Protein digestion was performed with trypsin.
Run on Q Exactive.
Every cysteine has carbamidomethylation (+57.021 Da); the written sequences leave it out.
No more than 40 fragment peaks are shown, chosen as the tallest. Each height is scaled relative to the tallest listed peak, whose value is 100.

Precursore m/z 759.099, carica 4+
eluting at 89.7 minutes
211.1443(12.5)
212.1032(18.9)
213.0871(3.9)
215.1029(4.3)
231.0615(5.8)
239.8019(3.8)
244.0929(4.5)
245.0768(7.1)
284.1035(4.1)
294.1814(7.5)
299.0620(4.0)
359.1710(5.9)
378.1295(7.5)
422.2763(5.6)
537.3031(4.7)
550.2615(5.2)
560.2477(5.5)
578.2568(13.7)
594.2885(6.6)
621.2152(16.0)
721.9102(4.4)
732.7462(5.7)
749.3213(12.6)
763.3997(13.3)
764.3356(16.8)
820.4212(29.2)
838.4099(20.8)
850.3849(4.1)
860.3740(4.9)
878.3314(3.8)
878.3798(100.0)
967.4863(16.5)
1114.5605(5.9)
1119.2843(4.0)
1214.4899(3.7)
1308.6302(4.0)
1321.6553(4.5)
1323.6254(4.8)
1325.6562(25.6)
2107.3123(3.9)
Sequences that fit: {"EREYWNPLFDDENPNFFGPEDFKK": "90%"}
Modifications: none; Explained intensity: 73%; Bonds covered: 10 of 23
Interpreted peaks:
mz,ion
422.28,y3
537.30,y4
763.40,y6
820.42,y7
967.49,y8
1114.56,y9
1325.66,y11
578.26,b4
764.34,b5
878.38,b6
1308.63,y11-NH3
560.25,b4-H2O
860.37,b6-H2O
550.26,a4
850.38,a6
211.14,internal-PL
212.10,internal-NP
231.06,internal-DD
244.09,internal-EN
245.08,internal-DE
359.17,internal-PNF
378.13,internal-FDD